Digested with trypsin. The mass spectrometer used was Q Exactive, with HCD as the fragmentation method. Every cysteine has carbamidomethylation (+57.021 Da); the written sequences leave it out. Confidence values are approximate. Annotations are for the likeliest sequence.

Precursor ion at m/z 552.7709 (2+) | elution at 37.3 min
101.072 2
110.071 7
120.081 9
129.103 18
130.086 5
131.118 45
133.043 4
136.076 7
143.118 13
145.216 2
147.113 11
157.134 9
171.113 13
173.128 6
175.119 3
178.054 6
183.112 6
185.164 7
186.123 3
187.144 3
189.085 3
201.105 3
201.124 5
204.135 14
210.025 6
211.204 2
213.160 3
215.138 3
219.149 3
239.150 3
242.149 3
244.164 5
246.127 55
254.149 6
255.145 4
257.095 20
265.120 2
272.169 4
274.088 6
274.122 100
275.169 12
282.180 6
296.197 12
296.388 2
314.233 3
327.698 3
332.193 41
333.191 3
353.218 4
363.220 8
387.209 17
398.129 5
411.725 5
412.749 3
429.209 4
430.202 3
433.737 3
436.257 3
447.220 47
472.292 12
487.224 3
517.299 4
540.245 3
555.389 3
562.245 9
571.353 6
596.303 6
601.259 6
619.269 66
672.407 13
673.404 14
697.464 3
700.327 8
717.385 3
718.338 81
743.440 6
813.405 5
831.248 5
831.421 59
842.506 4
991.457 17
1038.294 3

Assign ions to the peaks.
147.113: y1 | 204.135: y2 | 275.169: y3 | 332.193: y4 | 447.220: y5 | 562.245: y6 | 619.269: y7 | 718.338: y8 | 831.421: y9 | 991.457: y10 | 274.122: b2 | 387.209: b3 | 129.103: y1-H2O | 130.086: y1-NH3 | 186.123: y2-H2O | 601.259: y7-H2O | 700.327: y8-H2O | 813.405: y9-H2O | 487.224: y10-H2O^2 | 246.127: a2 | 185.164: IV-CO internal | 213.160: IV internal | 133.043: C(cam) immonium

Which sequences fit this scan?
ICIVGDN[Deamidated]GAGK [0.99]

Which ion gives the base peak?
The peak at m/z 274.122 is b2: the first 2 residues (IC), charge 1+.

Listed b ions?
b2 and b3.

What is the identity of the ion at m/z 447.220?
Identity of m/z 447.220: y5 - the last 5 residues (NGAGK), charge 1+.